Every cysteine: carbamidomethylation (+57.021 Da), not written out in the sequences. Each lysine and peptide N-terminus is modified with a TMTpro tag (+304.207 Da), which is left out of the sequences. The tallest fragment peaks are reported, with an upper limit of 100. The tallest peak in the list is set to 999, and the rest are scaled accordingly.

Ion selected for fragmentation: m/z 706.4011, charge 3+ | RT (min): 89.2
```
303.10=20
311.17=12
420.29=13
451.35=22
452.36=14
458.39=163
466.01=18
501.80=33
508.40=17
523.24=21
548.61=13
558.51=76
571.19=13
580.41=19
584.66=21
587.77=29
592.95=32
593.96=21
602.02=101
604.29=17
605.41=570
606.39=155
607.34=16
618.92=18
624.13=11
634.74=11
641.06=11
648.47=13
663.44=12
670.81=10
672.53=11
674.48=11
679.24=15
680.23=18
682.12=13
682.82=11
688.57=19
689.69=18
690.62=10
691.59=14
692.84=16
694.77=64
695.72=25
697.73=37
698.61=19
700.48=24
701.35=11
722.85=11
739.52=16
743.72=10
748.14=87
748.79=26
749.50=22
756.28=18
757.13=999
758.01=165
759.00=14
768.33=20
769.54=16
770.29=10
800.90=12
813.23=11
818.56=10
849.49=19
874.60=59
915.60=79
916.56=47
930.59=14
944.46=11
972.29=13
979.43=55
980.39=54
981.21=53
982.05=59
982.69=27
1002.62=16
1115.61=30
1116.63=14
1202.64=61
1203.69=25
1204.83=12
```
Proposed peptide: VVNANQNASPNVPGK - confident
PTMs: only the fixed ones
Formula: C79[13C]14H155N23[15N]4O28
Monoisotopic mass: 2116.1886 Da
Precursor error: -3.4 ppm
Matched intensity: 64%
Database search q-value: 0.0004
Protein match: MAX gene-associated protein (MGA, Q8IWI9)
Location: 599-613
Taxon: Homo sapiens
Residues whose order the peaks leave open: V1-A8, P10-V12, P13-G14
Assigned peaks: 757.13 [b12 2+]; 605.41 [y3]; 458.39 [y6 2+]; 606.39 [y3 iso1]; 602.02 [b9 2+]; 748.14 [b12-H2O 2+]; 915.60 [y6]; 558.51 [b8 2+]; 1202.64 [b9]; 916.56 [y6 iso1]; 501.80 [y7 2+]; 592.95 [b9-H2O 2+]; 1115.61 [b8]; 1203.69 [b9 iso1]; 700.48 [precursor-H2O 3+]; 451.35 [y1]; 1116.63 [b8 iso1]

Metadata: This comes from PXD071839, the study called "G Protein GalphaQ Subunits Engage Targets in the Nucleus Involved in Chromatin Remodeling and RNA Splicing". The sample is from Homo sapiens. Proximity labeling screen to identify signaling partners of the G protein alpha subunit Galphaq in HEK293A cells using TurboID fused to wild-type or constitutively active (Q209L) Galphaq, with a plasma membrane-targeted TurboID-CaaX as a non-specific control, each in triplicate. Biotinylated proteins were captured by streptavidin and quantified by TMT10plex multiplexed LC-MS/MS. Recorded for this sample: strain: HEK293A; material: cells; extract: streptavidin pulldown of biotinylated proteins; multiplexed conditions: Galphaq(Q209L)-TurboID, Galphaq(wild type)-TurboID, TurboID-CaaX control. The protease used was trypsin. Mass spectrometer: Orbitrap Fusion. Fragmentation method: CID. Fragment masses are of low resolution, good to about 0.5 m/z.